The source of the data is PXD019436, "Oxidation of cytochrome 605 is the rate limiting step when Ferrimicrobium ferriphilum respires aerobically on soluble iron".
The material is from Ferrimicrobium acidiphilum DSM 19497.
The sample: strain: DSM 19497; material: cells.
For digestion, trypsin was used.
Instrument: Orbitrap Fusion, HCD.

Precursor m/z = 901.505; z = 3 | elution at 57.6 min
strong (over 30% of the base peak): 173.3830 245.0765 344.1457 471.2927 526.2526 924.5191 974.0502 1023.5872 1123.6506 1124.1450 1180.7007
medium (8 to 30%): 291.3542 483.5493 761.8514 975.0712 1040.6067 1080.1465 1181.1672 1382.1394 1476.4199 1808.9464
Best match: DEVISLVVSSVIAGGHVLLEDVPGVAK
Probability: 90%
Modifications: none; Molecular formula: C121H204N30O39; Intensity explained: 66%; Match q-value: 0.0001; Protein's organism: Ferrimicrobium acidiphilum; Neutral mass: 2701.493 Da; Order taken from the database: D1-E2, S9-V17, L18-V22, P23-K27
Ion assignments: {"471.2927": "y5", "1040.6067": "y10", "924.5191": "y19 2+", "974.0502": "y20 2+", "1023.5872": "y21 2+", "1080.1465": "y22 2+", "1123.6506": "y23 2+", "245.0765": "b2", "344.1457": "b3", "526.2526": "b5-H2O", "1124.1450": "y23 2+ 13C"}